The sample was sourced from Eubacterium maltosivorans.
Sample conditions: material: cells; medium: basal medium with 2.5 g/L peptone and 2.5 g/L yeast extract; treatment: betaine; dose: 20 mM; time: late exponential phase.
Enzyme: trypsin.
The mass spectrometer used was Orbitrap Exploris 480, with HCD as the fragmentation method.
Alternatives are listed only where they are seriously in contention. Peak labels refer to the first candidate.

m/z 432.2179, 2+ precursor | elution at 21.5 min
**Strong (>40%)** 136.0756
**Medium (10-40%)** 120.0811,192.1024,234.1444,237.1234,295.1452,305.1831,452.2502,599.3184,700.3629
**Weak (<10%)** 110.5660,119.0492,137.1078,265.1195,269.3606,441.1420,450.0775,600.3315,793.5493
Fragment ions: immonium F (120.0811), immonium Y (136.0756), y2 (234.1444), a2 (237.1234), b2 (265.1195), FF internal (295.1452), y3 (305.1831), y4 (452.2502), y5 (599.3184), y6 (700.3629)
Candidate sequences:
  YTFFASK (confidence 99%)
Modified residues: none
Molecular formula: C43H58N8O11
Theoretical neutral mass: 862.4225 Da
Error: -1.5 ppm
Backbone bonds with an ion: 5 of 6
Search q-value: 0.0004
Residues whose order the peaks leave open: S6-K7